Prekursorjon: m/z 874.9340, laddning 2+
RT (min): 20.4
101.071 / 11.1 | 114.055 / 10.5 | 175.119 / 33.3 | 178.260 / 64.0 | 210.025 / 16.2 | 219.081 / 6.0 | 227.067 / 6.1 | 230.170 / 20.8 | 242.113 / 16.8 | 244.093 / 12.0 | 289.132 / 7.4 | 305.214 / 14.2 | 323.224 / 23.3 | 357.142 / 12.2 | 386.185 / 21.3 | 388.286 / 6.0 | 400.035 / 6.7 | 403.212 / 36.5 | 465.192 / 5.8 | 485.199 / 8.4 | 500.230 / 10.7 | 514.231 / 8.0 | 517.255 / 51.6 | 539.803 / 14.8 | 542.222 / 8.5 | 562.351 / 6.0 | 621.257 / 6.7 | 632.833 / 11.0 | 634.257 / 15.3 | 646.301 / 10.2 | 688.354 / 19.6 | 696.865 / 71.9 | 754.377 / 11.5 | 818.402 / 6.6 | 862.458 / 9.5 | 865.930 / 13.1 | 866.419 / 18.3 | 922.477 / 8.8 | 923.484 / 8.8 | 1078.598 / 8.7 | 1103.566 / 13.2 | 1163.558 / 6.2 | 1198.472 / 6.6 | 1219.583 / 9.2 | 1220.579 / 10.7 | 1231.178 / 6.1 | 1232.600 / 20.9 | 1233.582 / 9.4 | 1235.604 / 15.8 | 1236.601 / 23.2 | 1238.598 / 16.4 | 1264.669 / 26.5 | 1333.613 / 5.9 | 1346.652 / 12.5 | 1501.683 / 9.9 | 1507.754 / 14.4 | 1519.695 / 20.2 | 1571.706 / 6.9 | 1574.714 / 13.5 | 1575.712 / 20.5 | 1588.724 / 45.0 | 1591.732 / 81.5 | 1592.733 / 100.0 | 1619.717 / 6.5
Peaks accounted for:
m/z 175.12: y1 +R
m/z 403.21: y3 +PM
m/z 517.26: y4 +N
m/z 646.30: y5 +E
m/z 1078.60: y6 +K[TMTpro]
m/z 539.80: y6 2+
m/z 1264.67: y8 +GE
m/z 632.83: y8 2+
m/z 696.87: y9 2+ +Q
m/z 1507.75: y10 +D
m/z 754.38: y10 2+
m/z 818.40: y11 2+ +Q
m/z 114.06: b1 +[Acetyl]-A
m/z 242.11: b2 +Q
m/z 357.14: b3 +D
m/z 485.20: b4 +Q
m/z 542.22: b5 +G
m/z 1103.57: b7 +EK[TMTpro]
m/z 1232.60: b8 +E
m/z 1346.65: b9 +N
m/z 289.13: y2-NH3
m/z 386.19: y3-NH3
m/z 500.23: y4-NH3
m/z 688.35: y9-NH3 2+
m/z 865.93: parent-H2O 2+
m/z 866.42: parent-NH3 2+
m/z 244.09: int(QD)
m/z 562.35: int(EK[TMTpro])
m/z 101.07: imm Q
m/z 305.21: cleaved tag
Leading candidate: [Acetyl]-AQDQGEK[TMTpro]ENPMR
Confidence in the match: secure
Modified residues: acetylation on the N-terminus and a TMTpro tag on K7; Formula: C65[13C]7H118N20[15N]2O26S; Error: +2.9 ppm; Intensity explained: 46%; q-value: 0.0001; From protein: Large ribosomal subunit protein uL5 (Rpl11, Q9CXW4)

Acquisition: Taxonomy: Mus musculus. Recorded for this sample: material: heart. Proteins were cut into peptides with trypsin. Precursors were fragmented using HCD; instrument: Orbitrap Fusion Lumos.